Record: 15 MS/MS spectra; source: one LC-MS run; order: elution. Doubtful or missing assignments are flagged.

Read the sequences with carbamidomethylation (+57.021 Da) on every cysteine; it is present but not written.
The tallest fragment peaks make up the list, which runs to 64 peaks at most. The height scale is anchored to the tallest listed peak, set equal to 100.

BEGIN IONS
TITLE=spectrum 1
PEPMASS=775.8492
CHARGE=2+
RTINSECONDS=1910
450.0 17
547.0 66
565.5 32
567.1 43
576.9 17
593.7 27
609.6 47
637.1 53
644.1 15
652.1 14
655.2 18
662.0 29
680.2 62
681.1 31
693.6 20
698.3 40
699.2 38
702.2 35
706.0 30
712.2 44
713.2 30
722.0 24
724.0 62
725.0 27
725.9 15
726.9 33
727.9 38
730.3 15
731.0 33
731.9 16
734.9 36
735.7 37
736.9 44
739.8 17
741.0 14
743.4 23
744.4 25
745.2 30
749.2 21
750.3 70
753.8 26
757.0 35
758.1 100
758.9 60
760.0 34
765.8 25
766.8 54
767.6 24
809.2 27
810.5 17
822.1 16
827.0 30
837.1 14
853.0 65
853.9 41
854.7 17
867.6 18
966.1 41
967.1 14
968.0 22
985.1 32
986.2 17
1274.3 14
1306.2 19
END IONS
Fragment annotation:
853.0 y8+
680.2 b6-H2O+
724.0 y7+
766.8 precursor-H2O++
567.1 b5-H2O+
853.9 y8+ isotope
966.1 y9+
698.3 b6+
681.1 b6-H2O+ isotope
809.2 b7-H2O+
725.0 y7+ isotope
1274.3 b12+
967.1 y9+ isotope
Candidate: EKVEVIEGGDAM(+15.99)EE (90%)
Molecular formula: C63H103N15O28S

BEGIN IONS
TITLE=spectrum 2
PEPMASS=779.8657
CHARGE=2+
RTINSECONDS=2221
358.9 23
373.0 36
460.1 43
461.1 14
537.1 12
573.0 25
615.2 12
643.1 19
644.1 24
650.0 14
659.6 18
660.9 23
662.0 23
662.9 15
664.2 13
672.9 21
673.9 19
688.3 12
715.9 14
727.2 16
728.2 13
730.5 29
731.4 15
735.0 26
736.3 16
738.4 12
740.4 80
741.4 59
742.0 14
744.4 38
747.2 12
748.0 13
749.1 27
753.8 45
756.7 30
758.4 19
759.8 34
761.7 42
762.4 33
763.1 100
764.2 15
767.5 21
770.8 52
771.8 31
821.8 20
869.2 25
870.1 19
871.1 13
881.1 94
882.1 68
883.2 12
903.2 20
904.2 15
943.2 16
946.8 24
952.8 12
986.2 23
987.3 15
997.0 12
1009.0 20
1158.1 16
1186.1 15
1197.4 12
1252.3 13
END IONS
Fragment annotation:
770.8 precursor-H2O++
460.1 y4+
373.0 y3+
573.0 b6+ or y5+
644.1 y6+
986.2 b11+
672.9 y14++
727.2 b8+
987.3 b11+ isotope
461.1 y4+ isotope
615.2 y13++
Candidate: DVDAGDGPTSALSPEK (99%)
Molecular formula: C64H103N17O28

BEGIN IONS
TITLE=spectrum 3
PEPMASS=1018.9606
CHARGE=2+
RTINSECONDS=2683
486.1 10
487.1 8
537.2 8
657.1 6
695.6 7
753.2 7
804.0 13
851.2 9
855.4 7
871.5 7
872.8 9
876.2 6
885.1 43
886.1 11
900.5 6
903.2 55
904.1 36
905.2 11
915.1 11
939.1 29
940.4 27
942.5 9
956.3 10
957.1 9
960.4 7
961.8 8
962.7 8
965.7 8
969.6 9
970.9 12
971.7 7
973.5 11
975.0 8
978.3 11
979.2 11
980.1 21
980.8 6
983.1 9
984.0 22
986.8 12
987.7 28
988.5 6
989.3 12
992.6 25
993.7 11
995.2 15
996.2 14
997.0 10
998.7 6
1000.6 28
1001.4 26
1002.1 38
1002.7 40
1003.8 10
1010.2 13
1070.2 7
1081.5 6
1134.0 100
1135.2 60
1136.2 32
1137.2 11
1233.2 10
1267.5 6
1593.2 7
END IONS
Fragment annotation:
1134.0 y11+
1135.2 y11+ isotope
903.2 b8+
885.1 b8-H2O+
904.1 b8+ isotope
980.1 y9+
804.0 b7+
886.1 b8-H2O+ isotope
1233.2 y12+
851.2 y8+
537.2 y5+
657.1 b6-H2O+
Candidate: TPVFTEEVPGENAEGEGM(+15.99)K (90%)
Molecular formula: C86H133N21O34S

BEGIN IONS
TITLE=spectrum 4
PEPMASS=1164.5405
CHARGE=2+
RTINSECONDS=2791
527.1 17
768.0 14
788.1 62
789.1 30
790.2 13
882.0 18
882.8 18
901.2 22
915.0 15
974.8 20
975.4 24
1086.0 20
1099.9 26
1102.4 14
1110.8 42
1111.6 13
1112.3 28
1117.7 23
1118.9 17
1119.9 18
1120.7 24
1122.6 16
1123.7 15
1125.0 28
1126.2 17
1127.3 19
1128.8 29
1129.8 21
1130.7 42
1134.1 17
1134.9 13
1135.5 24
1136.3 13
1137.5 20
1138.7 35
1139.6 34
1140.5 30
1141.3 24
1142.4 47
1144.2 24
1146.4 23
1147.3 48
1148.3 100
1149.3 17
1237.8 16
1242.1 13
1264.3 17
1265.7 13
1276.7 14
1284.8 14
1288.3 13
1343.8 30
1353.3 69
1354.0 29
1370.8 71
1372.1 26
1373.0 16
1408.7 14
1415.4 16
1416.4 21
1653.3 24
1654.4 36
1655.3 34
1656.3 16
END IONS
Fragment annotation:
527.1 y5+
Candidate: EEEESAPAEDEDTGAQIAPIVK (90%)
Molecular formula: C97H154N24O42

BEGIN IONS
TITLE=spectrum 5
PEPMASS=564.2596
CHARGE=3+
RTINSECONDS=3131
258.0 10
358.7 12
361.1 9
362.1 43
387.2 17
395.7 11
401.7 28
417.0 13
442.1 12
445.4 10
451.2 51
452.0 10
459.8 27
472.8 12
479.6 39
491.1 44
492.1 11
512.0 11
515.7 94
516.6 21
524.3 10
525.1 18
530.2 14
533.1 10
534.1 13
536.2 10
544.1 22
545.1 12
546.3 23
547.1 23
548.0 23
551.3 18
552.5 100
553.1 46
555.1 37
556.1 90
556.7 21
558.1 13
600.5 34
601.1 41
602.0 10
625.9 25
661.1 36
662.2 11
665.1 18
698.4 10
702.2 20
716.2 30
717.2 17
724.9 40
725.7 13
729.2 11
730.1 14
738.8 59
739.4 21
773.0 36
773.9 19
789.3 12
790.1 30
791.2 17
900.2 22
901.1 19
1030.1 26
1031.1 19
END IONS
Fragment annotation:
515.7 b8++
556.1 b9-H2O++
451.2 b7++
491.1 y4+
362.1 y3+
601.1 b10++
661.1 y6+
773.0 b6+ or b13++
790.1 y7+
459.8 y8++
1030.1 b8+
625.9 b5+
1031.1 b8+ isotope
665.1 b11++
525.1 b4+
791.2 y7+ isotope
558.1 precursor-H2O+++
442.1 b7-H2O++
492.1 y4+ isotope
395.7 y7++ or b3+
662.2 y6+ isotope
533.1 y9++
Candidate: TFM(+15.99)ETFQEVAESQK (99%)
Molecular formula: C73H111N17O27S

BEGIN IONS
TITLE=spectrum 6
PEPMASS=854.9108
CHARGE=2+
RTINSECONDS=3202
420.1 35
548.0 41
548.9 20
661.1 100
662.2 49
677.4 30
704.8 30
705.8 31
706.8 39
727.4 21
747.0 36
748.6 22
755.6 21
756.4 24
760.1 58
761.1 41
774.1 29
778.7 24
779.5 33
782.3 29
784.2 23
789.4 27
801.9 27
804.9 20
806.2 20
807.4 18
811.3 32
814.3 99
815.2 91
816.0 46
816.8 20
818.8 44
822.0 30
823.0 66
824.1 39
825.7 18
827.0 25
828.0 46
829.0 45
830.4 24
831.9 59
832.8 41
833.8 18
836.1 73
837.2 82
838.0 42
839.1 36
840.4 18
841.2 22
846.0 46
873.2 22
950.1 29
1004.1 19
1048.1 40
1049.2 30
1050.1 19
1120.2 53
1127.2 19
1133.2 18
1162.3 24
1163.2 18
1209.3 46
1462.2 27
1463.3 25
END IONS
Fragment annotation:
661.1 y6+
836.1 b7+
760.1 y7+
662.2 y6+ isotope
846.0 precursor-H2O++
548.0 y5+
1048.1 b9+
420.1 y4+
1049.2 b9+ isotope
873.2 y8+
548.9 y5+ isotope
Candidate: VM(+15.99)VEDDMLVIQGESK (55%); VMVEDDM(+15.99)LVIQGESK (45%)

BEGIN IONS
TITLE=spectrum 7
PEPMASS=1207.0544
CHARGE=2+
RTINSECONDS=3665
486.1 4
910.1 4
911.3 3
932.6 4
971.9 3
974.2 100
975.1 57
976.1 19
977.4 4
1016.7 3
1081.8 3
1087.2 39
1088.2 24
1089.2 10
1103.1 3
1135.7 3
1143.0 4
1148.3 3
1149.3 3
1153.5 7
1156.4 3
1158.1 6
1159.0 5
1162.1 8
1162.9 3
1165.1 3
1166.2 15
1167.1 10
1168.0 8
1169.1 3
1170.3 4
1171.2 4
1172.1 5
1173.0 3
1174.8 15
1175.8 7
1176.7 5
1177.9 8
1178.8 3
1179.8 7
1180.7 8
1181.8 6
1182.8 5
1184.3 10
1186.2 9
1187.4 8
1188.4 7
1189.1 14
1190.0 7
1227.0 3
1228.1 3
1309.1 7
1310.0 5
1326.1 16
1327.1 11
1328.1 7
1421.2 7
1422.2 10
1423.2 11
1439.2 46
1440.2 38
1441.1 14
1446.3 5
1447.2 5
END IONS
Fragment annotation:
974.2 y8+
975.1 y8+ isotope
1439.2 b12+
1087.2 y9+
1440.2 b12+ isotope
1088.2 y9+ isotope
1326.1 b11+
1327.1 b11+ isotope
1423.2 b12-NH3+ isotope
1422.2 b12-NH3+
1186.2 y10+
1309.1 b11-NH3+
1421.2 b12-H2O+
1446.3 y12+
1310.0 b11-NH3+ isotope
1447.2 y12+ isotope
486.1 y4+
1227.0 b10+
1228.1 b10+ isotope
Candidate: FLQM(+15.99)SDDNPYVIPEM(+15.99)DPTLR (75%)

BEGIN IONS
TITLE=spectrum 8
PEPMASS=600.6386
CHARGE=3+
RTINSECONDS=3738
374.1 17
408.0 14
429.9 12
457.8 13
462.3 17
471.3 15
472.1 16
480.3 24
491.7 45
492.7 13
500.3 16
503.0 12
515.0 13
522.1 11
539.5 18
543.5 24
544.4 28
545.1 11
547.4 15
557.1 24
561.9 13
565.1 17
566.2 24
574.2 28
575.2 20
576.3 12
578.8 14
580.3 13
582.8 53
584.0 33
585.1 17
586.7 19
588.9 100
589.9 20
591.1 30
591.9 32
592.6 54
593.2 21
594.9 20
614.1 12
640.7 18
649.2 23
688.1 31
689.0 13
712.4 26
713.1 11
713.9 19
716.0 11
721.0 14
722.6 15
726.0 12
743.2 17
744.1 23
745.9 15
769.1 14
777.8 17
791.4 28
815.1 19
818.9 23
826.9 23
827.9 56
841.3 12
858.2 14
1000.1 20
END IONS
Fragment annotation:
688.1 y6+
574.2 y5+
480.3 y9++
649.2 b12++
593.2 b5+
713.9 b13++
777.8 b14++
374.1 y3+
500.3 b9++
858.2 y8+
689.0 y6+ isotope
429.9 y8++
503.0 y4+
841.3 b7+
Candidate: QIGM(+15.99)FTFTGLNAEQVK (90%)
Molecular formula: C80H126N20O25S

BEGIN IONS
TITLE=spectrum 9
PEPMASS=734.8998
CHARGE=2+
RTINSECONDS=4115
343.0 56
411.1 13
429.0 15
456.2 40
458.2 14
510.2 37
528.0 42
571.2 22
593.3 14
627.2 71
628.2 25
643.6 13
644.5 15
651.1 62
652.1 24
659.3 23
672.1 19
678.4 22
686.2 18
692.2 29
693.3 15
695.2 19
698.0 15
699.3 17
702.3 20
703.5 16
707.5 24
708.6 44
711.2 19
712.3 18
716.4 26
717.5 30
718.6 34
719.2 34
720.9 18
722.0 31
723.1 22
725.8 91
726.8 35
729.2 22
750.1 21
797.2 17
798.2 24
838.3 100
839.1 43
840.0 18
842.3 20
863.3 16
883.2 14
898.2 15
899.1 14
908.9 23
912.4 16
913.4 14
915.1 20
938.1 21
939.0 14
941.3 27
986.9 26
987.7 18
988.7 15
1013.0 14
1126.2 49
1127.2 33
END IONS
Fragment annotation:
725.8 precursor-H2O++
627.2 b6+
343.0 y3+
528.0 b5+
456.2 y4+
941.3 y9+
628.2 b6+ isotope
729.2 y7+
571.2 y5+
842.3 y8+
672.1 y6+
711.2 y7-H2O+
797.2 b8+
429.0 b4+
Candidate: (+42.01)-AEEGVVLGTDLPVK (99%)
Molecular formula: C65H109N15O23

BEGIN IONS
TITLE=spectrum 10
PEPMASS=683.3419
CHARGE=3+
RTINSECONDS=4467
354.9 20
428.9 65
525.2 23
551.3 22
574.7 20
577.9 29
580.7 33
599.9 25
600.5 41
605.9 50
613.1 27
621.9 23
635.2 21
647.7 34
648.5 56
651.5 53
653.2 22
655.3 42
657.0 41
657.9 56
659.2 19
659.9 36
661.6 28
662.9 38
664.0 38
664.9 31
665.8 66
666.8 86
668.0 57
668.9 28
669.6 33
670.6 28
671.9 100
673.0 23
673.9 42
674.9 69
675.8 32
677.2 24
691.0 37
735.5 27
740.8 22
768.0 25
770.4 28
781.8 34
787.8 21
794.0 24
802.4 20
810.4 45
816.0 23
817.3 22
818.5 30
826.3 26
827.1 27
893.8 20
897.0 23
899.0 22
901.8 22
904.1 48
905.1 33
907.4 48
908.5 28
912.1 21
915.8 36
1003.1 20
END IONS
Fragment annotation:
907.4 y16++
915.8 b16++
770.4 b7-H2O+
817.3 y7+
Candidate: SFDIDLPEQVSEDELIAK (90%)
Molecular formula: C90H142N20O34

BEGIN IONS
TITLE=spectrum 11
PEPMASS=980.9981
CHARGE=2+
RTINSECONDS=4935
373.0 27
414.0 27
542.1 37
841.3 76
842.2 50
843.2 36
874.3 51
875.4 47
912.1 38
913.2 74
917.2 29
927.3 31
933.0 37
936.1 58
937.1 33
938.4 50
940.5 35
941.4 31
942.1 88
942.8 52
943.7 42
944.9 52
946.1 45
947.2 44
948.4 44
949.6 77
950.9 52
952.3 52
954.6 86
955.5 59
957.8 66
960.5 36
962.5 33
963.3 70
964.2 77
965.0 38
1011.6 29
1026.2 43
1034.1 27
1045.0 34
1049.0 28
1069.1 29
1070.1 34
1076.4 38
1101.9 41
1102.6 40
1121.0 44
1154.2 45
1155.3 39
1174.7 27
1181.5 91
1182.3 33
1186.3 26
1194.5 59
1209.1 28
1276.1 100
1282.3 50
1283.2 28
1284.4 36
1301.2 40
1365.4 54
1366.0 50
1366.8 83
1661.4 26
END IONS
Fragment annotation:
841.3 y8+
936.1 b8+
842.2 y8+ isotope
1282.3 y12+
1154.2 y11+
1155.3 y11+ isotope
912.1 y9+
542.1 y5+
937.1 b8+ isotope
1283.2 y12+ isotope
414.0 y4+
Candidate: SEAYDIQELADALQLGPK (90%)
Molecular formula: C86H137N21O31

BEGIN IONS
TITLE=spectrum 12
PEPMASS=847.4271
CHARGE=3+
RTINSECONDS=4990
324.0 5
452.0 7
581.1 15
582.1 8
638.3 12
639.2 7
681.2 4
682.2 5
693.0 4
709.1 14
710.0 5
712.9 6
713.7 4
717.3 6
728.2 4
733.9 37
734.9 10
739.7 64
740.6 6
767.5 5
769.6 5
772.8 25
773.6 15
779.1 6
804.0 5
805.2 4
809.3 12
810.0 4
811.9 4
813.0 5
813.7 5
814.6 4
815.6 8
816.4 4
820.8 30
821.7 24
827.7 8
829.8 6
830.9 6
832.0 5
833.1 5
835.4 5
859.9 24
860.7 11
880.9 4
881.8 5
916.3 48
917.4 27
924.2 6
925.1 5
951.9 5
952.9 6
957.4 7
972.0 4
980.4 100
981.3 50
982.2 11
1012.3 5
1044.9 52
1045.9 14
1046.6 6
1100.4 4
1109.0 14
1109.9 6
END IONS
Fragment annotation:
980.4 y19++
739.7 y21+++
1044.9 y20++
916.3 y17++
772.8 y22+++
859.9 y16++
581.1 b5+
709.1 b7+
1109.0 y21++
638.3 b6+ or y11++
809.3 y15++
717.3 y13++
324.0 b3+
951.9 y18++
710.0 b7+ isotope
Candidate: (-17.03)-QLVQEGALTALASVADSSQEHFQK (90%)
Molecular formula: C110H174N30O39

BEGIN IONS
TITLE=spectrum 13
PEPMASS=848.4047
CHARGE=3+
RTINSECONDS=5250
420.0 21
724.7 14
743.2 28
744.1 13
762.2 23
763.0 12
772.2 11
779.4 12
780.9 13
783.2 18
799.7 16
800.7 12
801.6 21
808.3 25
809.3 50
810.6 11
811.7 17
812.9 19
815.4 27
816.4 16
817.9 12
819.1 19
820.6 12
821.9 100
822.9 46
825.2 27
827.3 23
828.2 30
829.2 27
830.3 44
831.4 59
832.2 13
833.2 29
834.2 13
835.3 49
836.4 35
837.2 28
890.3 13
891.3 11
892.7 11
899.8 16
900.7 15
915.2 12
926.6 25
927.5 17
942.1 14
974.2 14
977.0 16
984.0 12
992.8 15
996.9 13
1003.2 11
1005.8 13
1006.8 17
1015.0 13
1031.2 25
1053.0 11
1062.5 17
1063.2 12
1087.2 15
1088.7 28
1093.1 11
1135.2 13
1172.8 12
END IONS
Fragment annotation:
1062.5 b18++ or y18-H2O++
1015.0 y17++
779.4 b13++
892.7 y15++
Candidate: SVSQLMNLM(+15.99)DQFM(+15.99)ENPLLSASR (65%); SVSQLM(+15.99)NLMDQFM(+15.99)ENPLLSASR (20%)

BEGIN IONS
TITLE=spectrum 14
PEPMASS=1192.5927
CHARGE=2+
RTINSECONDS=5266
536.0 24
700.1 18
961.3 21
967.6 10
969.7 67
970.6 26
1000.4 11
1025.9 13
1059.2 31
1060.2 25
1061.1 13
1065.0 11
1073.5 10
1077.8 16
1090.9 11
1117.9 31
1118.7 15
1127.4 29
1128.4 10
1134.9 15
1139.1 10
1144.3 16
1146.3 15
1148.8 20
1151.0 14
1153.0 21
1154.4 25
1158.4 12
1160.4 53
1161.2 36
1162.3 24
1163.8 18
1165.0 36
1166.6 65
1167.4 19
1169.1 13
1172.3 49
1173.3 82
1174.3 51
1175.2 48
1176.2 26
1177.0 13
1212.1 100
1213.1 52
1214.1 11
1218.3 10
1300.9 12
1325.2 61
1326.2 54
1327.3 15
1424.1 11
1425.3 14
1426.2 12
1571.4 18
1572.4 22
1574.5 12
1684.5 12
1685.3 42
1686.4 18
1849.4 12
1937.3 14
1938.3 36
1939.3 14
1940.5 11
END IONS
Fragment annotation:
1212.1 y10+
969.7 y17++
1325.2 y11+
1326.2 y11+ isotope
1213.1 y10+ isotope
1172.3 b11+
1059.2 b10+
1154.4 b11-H2O+
1060.2 b10+ isotope
536.0 y4+
700.1 b7+
1571.4 y13+
1144.3 a11+
1025.9 y18++
1684.5 y14+
1000.4 y8+
Candidate: M(+15.99)EGLPGVLFVLPDSYVDPEYK (90%)
Molecular formula: C111H166N22O34S

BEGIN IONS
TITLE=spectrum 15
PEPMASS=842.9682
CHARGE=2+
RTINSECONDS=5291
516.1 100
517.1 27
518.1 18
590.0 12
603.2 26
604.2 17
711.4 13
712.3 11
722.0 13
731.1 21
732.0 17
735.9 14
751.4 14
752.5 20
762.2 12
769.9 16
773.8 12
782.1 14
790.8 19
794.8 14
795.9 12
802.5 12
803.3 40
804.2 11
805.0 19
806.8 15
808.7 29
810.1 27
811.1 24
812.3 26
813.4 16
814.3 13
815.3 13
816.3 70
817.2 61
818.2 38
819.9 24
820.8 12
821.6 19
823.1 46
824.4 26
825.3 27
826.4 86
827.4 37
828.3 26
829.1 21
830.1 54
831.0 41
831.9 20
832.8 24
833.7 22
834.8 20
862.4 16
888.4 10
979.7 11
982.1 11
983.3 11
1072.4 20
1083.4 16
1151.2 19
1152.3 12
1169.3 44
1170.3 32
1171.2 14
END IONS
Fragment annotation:
516.1 y4+
1169.3 b11+
1170.3 b11+ isotope
517.1 y4+ isotope
603.2 y5+
731.1 y6+
1072.4 y9+
735.9 y13++
Candidate: TLGDLIEVLQSPPFR (90%)
Molecular formula: C77H125N19O23

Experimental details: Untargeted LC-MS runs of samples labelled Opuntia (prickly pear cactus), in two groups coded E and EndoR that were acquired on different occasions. Digestion enzyme: trypsin. Fragmented using CID. Fragments were measured at unit resolution, so match them within 0.5 m/z.